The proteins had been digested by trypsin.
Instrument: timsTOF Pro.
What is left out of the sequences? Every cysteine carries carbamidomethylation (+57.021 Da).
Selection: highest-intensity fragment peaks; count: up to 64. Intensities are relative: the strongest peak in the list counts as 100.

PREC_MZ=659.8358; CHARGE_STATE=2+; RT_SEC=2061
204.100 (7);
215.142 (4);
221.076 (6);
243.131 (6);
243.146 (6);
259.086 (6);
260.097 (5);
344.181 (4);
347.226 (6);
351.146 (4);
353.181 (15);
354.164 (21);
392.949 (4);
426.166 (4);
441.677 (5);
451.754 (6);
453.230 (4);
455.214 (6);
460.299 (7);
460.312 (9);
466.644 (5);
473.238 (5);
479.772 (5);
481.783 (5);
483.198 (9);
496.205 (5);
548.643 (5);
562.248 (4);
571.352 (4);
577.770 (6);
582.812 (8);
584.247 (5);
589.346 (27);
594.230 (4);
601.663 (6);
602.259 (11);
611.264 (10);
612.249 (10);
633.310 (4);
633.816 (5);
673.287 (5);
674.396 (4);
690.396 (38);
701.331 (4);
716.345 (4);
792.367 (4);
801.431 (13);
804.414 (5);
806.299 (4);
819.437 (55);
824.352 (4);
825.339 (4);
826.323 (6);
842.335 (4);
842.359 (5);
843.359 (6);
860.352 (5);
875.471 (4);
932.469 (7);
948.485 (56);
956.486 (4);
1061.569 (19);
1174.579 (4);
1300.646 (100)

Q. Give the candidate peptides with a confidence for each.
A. QELEETEIVTK - confident

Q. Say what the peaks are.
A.
| m/z | ion |
|---|---|
| 243.131 | int EL |
| 344.181 | int TEI |
| 347.226 | y3 |
| 353.181 | b3-H2O |
| 354.164 | b3-NH3 |
| 460.312 | y4 |
| 483.198 | b4-NH3 |
| 571.352 | y5-H2O |
| 589.346 | y5 |
| 611.264 | b5-H2O |
| 612.249 | b5-NH3 |
| 690.396 | y6 |
| 801.431 | y7-H2O |
| 819.437 | y7 |
| 842.335 | b7-NH3 |
| 948.485 | y8 |
| 1061.569 | y9 |

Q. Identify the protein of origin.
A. Non-muscle caldesmon (CALD1, Q27976), residues 16 to 26 (not unique: other genes encoding it, 2).

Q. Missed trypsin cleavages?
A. No site was missed.

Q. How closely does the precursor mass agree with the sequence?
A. The error is -7.1 ppm relative to the theoretical m/z of 659.8405.